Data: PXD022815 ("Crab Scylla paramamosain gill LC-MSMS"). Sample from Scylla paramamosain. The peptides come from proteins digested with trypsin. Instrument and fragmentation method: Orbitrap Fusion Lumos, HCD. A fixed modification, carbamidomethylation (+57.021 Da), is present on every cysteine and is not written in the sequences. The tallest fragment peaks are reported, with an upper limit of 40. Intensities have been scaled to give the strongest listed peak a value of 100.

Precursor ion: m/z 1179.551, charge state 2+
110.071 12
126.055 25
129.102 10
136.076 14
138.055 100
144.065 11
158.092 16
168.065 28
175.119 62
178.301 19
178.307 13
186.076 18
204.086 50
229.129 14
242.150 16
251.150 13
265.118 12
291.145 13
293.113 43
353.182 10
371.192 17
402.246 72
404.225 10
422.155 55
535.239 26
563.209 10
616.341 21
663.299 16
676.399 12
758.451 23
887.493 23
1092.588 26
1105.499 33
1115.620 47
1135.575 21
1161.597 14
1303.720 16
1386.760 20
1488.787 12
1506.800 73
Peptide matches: no peptide assigned
Precursor neutral mass: 2357.087 Da